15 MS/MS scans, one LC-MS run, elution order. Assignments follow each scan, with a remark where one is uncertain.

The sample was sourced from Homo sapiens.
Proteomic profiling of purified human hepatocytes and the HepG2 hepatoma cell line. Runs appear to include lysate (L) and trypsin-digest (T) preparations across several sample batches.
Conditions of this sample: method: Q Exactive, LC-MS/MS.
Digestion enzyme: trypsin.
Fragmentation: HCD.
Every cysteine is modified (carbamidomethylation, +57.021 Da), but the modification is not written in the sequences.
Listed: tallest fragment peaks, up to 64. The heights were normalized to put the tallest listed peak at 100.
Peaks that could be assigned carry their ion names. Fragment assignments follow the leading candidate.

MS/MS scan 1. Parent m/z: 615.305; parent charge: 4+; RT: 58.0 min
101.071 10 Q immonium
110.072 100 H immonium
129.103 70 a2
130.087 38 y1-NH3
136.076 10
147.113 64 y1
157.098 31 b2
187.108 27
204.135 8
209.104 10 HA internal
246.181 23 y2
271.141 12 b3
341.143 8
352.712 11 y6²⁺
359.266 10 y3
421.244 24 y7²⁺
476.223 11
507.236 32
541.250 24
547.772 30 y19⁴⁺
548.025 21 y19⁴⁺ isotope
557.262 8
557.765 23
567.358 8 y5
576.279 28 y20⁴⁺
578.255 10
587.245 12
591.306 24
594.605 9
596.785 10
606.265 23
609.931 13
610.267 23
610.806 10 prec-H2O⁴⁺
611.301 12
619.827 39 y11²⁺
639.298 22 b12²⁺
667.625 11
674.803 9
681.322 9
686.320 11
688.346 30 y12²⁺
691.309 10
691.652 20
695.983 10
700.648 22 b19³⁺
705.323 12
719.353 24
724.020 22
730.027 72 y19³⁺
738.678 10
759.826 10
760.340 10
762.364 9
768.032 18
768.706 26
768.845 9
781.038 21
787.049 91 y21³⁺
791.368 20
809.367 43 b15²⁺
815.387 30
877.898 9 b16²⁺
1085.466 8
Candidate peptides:
- VGNPLDRDTDHGPQN[Deamidated]HHAHLVK, probability 0.65
- VGNPLDRDTDHGPQ[Deamidated]NHHAHLVK, probability 0.35
The peaks do not settle the modification site.
Protein: Cytosolic 10-formyltetrahydrofolate dehydrogenase (ALDH1L1, O75891); Location: 736-757; Neutral mass: 2457.191 Da

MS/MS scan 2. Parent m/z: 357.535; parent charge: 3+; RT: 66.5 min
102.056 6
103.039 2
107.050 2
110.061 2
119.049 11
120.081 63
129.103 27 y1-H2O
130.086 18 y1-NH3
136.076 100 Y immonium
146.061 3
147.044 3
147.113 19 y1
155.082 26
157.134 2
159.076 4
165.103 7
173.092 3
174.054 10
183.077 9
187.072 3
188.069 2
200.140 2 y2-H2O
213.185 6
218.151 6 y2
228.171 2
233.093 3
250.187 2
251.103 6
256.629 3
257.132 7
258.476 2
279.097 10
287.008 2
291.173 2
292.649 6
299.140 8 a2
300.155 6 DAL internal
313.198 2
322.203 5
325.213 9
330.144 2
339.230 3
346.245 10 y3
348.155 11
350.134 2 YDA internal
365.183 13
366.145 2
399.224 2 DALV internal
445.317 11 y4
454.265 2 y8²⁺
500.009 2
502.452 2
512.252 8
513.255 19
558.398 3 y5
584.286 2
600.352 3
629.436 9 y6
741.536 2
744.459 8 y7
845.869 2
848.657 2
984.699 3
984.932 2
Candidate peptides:
- YYDALVKAK, probability 0.99
Modifications: none; Monoisotopic mass: 1069.5808 Da; Protein: Ras GTPase-activating-like protein IQGAP2 (IQGAP2, Q13576); Location: 579-587; Neutral mass: 1069.583 Da

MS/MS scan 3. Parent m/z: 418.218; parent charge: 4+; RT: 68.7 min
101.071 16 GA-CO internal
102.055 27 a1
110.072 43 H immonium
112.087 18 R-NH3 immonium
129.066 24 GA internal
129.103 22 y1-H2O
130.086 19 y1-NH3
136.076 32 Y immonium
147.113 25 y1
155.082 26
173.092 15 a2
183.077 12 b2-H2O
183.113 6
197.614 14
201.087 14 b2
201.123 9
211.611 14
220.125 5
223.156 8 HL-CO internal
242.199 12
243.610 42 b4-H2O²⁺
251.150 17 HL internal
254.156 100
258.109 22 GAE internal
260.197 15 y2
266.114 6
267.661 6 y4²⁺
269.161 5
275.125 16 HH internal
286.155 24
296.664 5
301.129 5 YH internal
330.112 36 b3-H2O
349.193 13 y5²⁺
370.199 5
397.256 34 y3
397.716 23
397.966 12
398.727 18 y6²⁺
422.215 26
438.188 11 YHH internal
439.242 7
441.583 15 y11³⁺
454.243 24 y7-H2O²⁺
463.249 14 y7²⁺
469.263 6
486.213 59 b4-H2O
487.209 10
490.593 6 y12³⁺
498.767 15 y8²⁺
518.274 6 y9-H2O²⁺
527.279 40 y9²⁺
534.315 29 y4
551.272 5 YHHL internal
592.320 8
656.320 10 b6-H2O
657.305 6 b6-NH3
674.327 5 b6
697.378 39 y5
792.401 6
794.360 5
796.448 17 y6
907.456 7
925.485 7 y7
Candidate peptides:
- EAM[Oxidation]RIGAEVYHHLK, probability 0.99
Modifications: oxidation on M3; Monoisotopic mass: 1668.8406 Da; Protein: Beta-enolase (ENO3, P13929); Location: 180-193; Neutral mass: 1668.843 Da

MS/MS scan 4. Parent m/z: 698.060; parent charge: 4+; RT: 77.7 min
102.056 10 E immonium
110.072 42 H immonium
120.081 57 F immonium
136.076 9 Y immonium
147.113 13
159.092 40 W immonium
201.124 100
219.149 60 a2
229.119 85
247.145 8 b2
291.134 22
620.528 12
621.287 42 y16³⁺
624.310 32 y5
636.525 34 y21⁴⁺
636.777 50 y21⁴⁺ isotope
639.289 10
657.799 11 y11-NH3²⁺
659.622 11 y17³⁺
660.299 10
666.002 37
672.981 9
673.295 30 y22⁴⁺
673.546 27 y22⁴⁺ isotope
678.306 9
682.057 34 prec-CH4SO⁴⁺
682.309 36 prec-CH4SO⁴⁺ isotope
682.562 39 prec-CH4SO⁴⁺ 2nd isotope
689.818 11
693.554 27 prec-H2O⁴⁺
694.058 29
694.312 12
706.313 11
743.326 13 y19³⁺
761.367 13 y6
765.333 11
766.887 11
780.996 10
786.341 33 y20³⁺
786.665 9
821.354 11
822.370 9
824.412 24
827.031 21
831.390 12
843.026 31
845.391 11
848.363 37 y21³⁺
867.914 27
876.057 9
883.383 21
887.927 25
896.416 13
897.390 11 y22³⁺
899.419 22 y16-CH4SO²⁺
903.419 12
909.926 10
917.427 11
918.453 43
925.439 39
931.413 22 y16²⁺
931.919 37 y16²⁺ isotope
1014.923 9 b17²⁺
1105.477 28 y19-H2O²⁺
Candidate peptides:
- VFWENHDPTQGM[Oxidation]RQGNDHGTQYR, probability 0.90
Modifications: oxidation on M12; Monoisotopic mass: 2788.2161 Da; Protein: Mitochondrial peptide methionine sulfoxide reductase (MSRA, Q9UJ68); Location: 136-158; Neutral mass: 2788.211 Da

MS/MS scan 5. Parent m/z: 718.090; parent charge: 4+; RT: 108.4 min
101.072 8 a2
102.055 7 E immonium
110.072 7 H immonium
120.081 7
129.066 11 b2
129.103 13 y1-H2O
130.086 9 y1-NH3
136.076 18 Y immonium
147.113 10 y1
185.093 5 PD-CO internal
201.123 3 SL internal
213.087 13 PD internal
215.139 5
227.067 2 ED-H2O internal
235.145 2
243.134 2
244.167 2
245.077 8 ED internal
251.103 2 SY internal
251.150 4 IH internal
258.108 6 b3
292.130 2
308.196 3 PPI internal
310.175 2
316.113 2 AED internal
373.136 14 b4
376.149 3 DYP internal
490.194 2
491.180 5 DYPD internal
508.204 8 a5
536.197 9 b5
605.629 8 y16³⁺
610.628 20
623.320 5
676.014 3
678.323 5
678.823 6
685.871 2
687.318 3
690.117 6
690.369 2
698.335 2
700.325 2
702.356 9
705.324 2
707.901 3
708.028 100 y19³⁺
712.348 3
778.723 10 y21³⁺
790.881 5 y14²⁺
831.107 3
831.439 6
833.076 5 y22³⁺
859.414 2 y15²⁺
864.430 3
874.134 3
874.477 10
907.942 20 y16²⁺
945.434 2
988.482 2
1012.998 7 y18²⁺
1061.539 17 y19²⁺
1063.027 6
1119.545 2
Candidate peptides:
- GAEDYPDPPIPHSYSSDRIHSLSSNK, probability 0.90
Modifications: none; Monoisotopic mass: 2868.3315 Da; Protein: Sorbin and SH3 domain-containing protein 2 (SORBS2, O94875); Location: 1003-1028; Neutral mass: 2868.331 Da

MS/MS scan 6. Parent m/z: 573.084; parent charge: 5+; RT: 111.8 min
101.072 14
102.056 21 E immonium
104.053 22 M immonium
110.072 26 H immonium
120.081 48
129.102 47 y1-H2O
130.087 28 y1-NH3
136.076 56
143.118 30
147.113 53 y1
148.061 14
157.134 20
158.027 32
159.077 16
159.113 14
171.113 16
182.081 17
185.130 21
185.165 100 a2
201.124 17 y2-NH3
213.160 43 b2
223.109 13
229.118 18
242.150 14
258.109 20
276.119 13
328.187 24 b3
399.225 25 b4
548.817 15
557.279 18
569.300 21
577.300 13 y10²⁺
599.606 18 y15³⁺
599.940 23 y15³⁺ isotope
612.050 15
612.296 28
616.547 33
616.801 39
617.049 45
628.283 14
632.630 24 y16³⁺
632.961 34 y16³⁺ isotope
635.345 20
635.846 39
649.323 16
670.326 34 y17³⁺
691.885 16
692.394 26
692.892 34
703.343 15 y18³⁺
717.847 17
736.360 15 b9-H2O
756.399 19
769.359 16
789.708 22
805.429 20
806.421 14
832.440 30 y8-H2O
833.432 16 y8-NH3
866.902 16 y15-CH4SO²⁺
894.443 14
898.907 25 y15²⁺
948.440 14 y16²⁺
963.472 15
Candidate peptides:
- VLDAPGGGSVLVMEHMDM[Oxidation]RHLSSHAAK, probability 0.35
- VLDAPGGGSVLVMEHM[Oxidation]DMRHLSSHAAK, probability 0.25
- VLDAPGGGSVLVM[Oxidation]EHMDMRHLSSHAAK, probability 0.25
The peaks do not settle the modification site.
Protein: Ketosamine-3-kinase (FN3KRP, Q9HA64); Location: 76-102; Neutral mass: 2860.384 Da

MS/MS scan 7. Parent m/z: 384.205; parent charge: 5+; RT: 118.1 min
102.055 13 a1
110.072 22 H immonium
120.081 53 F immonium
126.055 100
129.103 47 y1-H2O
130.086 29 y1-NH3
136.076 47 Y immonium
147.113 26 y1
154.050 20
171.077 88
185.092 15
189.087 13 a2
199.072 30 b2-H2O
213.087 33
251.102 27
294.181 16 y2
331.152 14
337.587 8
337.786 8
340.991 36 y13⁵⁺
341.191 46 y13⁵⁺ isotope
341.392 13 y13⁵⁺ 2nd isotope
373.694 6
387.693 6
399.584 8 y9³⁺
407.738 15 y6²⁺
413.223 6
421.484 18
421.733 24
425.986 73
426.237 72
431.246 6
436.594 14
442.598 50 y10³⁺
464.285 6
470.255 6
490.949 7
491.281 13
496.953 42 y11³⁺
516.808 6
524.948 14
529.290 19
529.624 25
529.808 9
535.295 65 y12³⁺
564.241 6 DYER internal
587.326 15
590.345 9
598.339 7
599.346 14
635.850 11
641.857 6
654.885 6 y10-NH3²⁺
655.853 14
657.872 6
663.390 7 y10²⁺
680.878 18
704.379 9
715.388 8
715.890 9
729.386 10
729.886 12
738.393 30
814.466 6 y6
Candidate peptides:
- ESPDYERIINLRHFK, probability 0.99
Modifications: none; Monoisotopic mass: 1915.9904 Da; Protein: Aldehyde dehydrogenase family 3 member A2 (ALDH3A2, P51648); Location: 275-289; Neutral mass: 1915.989 Da

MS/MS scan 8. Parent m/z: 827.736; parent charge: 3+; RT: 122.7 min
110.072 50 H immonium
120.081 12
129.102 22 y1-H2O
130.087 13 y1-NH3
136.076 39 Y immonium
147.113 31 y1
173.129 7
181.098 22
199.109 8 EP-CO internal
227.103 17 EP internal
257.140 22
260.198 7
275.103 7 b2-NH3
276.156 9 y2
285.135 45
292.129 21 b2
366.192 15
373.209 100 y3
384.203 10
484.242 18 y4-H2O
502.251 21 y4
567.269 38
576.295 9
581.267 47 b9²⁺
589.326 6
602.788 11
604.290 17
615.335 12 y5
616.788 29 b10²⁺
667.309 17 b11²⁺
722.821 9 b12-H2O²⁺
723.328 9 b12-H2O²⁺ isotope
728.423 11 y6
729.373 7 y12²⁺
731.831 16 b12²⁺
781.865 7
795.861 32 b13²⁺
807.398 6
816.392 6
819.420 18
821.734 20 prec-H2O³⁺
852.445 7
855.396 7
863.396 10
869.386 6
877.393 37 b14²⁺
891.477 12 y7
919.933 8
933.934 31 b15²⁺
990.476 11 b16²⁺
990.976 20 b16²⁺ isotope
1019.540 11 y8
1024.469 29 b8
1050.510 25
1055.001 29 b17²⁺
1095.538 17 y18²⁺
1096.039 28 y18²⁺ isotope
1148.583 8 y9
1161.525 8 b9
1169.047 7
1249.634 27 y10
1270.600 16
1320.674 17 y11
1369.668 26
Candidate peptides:
- YQMTRTGWHATEQYLIEPEK, probability 0.99
Modifications: none; Monoisotopic mass: 2480.1794 Da; Protein: Dimethylglycine dehydrogenase, mitochondrial (DMGDH, Q9UI17); Location: 149-168; Neutral mass: 2480.186 Da

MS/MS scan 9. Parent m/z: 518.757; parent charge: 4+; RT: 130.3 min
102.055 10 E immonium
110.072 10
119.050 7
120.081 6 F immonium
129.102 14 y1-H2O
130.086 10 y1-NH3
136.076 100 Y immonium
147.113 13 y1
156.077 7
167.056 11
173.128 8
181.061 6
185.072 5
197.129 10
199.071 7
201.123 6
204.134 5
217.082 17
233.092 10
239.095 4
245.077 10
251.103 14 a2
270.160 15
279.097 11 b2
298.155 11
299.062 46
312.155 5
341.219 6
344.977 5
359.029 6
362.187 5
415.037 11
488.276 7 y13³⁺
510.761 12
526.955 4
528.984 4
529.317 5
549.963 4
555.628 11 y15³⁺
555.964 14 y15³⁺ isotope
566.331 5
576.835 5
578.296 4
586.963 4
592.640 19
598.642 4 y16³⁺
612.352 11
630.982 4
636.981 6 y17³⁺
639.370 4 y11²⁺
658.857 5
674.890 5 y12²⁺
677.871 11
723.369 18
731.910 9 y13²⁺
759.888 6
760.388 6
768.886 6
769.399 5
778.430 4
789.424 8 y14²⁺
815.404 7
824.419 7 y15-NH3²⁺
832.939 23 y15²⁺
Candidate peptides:
- YDESDNAFIRASRALTDK, probability 0.90
Modifications: none; Monoisotopic mass: 2070.9970 Da; Protein: Mitochondrial import inner membrane translocase subunit TIM44 (TIMM44, O43615); Location: 265-282; Neutral mass: 2070.999 Da

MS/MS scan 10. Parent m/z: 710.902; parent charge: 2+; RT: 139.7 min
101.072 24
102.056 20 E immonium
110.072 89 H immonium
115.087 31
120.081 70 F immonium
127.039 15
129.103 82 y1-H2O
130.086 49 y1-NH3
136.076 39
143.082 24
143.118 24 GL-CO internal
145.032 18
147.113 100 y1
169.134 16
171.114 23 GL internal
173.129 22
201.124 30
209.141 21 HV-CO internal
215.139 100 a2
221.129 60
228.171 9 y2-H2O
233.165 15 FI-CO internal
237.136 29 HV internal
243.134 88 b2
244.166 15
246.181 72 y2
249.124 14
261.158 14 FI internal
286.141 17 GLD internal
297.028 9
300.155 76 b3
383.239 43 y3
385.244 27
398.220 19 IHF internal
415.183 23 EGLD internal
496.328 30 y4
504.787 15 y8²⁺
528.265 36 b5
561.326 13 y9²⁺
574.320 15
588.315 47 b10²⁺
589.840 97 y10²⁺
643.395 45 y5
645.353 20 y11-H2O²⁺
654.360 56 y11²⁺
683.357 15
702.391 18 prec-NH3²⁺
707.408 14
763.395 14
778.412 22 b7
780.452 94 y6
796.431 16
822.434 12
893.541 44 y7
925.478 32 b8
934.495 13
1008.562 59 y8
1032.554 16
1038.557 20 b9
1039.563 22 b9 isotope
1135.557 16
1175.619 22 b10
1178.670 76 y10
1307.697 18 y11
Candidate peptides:
- IEGLDIHFIHVK, probability 0.99
Modifications: none; Monoisotopic mass: 1419.7874 Da; Protein: Epoxide hydrolase 1 (EPHX1, P07099); Location: 120-131; Neutral mass: 1419.789 Da

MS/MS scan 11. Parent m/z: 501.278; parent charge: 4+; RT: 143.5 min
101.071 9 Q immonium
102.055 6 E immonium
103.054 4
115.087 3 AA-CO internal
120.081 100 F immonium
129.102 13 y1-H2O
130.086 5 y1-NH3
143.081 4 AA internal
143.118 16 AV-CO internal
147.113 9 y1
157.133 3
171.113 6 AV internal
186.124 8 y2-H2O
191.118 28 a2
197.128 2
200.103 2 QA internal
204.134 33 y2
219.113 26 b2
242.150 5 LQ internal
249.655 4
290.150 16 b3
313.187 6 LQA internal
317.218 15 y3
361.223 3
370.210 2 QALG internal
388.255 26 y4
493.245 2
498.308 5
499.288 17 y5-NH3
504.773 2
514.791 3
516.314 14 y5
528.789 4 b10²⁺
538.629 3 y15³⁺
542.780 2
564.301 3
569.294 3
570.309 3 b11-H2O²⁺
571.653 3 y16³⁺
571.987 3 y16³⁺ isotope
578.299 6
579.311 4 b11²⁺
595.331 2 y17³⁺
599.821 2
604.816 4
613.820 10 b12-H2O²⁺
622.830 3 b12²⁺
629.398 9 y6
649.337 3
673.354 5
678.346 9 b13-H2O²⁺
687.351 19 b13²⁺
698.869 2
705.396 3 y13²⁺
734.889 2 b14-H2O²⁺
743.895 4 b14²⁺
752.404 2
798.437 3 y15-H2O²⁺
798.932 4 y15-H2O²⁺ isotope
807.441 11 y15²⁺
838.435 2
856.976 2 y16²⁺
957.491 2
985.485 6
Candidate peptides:
- FAAVGFHRGLTSELQALGK, probability 0.99
Modifications: none; Monoisotopic mass: 2001.0796 Da; Protein: 17-beta-hydroxysteroid dehydrogenase 13 (HSD17B13, Q7Z5P4); Location: 190-208; Neutral mass: 2001.083 Da

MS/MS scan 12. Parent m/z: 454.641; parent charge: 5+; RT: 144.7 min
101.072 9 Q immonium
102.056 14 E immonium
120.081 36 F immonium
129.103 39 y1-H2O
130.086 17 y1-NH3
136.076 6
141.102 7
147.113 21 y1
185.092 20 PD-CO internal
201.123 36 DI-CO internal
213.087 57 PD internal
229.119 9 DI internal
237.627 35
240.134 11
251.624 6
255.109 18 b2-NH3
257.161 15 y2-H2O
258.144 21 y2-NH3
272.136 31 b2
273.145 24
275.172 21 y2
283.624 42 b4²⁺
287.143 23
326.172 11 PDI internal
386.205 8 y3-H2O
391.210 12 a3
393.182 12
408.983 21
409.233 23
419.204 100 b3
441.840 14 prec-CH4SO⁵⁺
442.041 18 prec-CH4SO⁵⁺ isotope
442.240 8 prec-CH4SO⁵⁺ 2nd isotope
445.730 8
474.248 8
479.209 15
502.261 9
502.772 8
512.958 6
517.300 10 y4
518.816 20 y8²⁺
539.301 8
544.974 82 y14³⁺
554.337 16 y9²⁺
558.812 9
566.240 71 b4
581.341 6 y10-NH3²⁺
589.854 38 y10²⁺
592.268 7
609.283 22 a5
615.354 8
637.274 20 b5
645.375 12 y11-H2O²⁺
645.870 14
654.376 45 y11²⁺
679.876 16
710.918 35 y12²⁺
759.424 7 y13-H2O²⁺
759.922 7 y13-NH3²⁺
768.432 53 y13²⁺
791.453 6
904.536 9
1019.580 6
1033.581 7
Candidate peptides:
- DRFM[Oxidation]APDIEAAHRLLLEQK, probability 0.99
Modifications: oxidation on M4; Monoisotopic mass: 2268.1685 Da; Protein: Histidine ammonia-lyase (HAL, P42357); Location: 593-611; Neutral mass: 2268.169 Da

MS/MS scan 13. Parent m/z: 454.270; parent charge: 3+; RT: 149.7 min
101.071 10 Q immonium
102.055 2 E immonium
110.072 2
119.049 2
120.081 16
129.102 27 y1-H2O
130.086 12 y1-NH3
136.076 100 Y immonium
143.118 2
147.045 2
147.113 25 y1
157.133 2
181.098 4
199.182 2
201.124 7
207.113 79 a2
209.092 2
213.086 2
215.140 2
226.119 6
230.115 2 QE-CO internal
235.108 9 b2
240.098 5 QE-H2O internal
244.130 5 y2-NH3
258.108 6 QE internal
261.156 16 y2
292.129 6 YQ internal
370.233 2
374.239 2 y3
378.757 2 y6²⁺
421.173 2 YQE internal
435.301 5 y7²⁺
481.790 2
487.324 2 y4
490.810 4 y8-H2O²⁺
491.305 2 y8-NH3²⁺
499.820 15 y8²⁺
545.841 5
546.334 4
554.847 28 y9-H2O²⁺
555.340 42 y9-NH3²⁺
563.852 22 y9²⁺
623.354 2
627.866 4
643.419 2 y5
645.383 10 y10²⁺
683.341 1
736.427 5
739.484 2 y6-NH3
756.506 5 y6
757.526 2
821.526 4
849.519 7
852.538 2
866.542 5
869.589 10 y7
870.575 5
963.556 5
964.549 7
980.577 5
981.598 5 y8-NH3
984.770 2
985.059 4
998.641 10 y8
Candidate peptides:
- AYQELLRLINK, probability 0.99
Modifications: none; Monoisotopic mass: 1359.7874 Da; Protein: Protein PALS1 (PALS1, Q8N3R9); Location: 651-661; Neutral mass: 1359.788 Da

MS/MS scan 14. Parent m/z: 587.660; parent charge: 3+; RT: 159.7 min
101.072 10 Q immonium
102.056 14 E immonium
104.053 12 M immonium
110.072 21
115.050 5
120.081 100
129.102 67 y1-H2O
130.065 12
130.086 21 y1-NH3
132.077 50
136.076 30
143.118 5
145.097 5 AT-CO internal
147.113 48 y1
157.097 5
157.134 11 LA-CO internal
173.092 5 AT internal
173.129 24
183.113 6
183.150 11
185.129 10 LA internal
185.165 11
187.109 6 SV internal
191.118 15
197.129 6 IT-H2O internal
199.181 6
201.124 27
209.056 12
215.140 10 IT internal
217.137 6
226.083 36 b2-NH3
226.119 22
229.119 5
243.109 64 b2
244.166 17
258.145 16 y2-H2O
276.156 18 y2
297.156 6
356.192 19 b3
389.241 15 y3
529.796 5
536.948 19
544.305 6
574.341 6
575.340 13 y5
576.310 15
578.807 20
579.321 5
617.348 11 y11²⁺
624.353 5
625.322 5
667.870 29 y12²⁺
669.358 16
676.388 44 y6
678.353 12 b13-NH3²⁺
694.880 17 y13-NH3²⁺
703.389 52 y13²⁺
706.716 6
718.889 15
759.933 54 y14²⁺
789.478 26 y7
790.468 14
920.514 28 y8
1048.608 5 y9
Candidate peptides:
- NQLATANKMITSVLEK, probability 0.99
Modifications: none; Monoisotopic mass: 1759.9502 Da; Protein: Peroxisomal bifunctional enzyme (EHHADH, Q08426); Location: 331-346; Neutral mass: 1759.958 Da

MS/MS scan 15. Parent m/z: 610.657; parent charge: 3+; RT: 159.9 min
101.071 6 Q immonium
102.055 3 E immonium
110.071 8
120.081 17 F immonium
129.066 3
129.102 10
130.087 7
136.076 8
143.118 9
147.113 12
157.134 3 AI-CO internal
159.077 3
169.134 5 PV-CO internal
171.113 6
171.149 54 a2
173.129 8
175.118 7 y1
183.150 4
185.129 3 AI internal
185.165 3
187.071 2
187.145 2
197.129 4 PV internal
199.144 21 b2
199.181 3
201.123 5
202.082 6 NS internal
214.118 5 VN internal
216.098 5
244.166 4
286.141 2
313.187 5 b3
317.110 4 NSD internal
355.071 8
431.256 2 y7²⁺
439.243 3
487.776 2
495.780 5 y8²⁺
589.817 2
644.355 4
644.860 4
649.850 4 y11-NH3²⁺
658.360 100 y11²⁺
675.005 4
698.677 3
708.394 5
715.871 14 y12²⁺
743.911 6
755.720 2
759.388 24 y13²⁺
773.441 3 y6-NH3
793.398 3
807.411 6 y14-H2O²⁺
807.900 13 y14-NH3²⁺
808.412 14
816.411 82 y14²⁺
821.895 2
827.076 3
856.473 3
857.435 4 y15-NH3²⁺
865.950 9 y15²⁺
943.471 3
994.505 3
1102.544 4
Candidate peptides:
- VVNSDPVEEAIRFAQR, probability 0.99
Modifications: none; Monoisotopic mass: 1828.9432 Da; Protein: Peroxisomal bifunctional enzyme (EHHADH, Q08426); Location: 172-187; Neutral mass: 1828.949 Da